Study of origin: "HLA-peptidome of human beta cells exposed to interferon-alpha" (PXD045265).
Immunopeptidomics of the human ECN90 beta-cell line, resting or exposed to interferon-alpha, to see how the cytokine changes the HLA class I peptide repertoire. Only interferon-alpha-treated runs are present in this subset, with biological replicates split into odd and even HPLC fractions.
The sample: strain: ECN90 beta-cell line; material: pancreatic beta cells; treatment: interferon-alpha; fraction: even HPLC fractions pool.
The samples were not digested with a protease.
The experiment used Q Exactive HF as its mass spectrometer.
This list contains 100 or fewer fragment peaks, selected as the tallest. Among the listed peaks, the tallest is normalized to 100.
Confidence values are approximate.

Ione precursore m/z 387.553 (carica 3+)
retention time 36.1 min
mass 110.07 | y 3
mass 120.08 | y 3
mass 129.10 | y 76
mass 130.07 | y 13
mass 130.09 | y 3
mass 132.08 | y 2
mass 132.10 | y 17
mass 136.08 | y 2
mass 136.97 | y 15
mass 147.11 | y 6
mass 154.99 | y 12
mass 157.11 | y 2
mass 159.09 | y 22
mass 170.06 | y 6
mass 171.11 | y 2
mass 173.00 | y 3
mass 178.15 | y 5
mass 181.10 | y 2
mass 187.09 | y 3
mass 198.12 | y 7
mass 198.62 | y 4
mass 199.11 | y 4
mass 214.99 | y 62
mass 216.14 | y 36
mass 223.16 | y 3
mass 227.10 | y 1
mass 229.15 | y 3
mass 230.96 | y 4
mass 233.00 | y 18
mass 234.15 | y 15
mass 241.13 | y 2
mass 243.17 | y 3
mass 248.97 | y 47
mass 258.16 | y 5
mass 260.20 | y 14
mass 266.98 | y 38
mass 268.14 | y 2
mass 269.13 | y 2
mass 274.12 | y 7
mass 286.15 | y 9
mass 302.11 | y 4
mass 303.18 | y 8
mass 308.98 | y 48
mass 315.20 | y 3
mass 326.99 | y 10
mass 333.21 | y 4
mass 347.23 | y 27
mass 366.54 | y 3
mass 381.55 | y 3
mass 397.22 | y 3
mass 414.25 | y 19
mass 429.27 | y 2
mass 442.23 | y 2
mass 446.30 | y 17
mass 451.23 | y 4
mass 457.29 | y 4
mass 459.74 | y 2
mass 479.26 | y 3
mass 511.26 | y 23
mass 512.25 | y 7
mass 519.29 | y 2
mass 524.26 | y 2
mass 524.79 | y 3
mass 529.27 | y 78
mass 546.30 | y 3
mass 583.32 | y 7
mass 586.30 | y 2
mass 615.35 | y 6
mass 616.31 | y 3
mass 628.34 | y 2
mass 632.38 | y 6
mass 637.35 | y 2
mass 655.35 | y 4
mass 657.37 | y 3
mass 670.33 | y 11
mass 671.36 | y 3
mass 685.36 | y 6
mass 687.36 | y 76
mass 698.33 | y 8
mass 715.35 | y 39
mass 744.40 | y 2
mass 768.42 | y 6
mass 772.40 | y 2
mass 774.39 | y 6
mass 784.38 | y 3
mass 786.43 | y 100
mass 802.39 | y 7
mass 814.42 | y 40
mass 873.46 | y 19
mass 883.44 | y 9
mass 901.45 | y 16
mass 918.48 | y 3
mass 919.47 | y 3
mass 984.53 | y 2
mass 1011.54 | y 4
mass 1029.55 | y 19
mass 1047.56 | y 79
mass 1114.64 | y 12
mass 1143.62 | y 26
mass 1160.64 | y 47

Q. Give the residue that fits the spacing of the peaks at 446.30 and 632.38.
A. The interval measures 186.08 and matches tryptophan (W), residue mass 186.08.

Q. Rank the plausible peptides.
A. REKDWVSKI
Estimated probability: 0.99

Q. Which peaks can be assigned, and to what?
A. y1 132.10 | imm W 159.09 | b3-H2O++ 198.62 | y2-NH3 243.17 | y2 260.20 | b2-H2O 268.14 | b2-NH3 269.13 | b2 286.15 | int VSK 315.20 | y3 347.23 | prec-H2O+++ 381.55 | b3-NH3 397.22 | b3 414.25 | y4-NH3 429.27 | b7-H2O++ 442.23 | y4 446.30 | b7++ 451.23 | b4-H2O 511.26 | b4-NH3 512.25 | b4 529.27 | y5-NH3 615.35 | y5 632.38 | a5 687.36 | b5-NH3 698.33 | b5 715.35 | a6 786.43 | b6 814.42 | a7 873.46 | b7-H2O 883.44 | b7 901.45 | b8-H2O 1011.54 | b8 1029.55 | prec 1160.64

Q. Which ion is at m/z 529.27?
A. That's b4 at m/z 529.27, in other words the first 4 residues (REKD), charge 1+.

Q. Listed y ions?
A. y1, y2, y3, y4 and y5.

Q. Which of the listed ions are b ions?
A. b2, b3, b4, b5, b6, b7 and b8.